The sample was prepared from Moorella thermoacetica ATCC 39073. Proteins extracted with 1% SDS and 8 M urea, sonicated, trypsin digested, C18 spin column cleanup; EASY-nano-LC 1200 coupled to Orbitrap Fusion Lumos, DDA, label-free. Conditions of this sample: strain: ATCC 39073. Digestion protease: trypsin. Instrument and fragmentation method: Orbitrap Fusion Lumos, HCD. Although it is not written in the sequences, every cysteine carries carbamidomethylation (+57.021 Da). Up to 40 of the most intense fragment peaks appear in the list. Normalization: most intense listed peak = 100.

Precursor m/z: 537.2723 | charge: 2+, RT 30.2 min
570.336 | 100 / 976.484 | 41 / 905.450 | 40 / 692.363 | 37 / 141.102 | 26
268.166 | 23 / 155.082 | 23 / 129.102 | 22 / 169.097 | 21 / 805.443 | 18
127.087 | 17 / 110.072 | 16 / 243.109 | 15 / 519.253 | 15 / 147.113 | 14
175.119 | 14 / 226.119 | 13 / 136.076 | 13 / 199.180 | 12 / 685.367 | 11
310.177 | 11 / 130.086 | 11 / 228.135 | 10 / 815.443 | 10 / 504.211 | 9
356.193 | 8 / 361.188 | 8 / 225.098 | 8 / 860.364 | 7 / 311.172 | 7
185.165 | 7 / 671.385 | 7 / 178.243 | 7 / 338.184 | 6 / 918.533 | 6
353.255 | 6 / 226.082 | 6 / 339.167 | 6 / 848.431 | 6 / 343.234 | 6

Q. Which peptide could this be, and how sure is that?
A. PAGYDPNAIR
Assignment confidence: 0.99

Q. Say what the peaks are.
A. 175.119: y1, 570.336: y5, 685.367: y6, 848.431: y7, 905.450: y8, 976.484: y9, 169.097: b2, 226.119: b3, 504.211: b5, 141.102: a2, 136.076: Y immonium

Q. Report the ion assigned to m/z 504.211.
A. Ion b5 is the peak at m/z 504.211: the first 5 residues (PAGYD), charge 1+.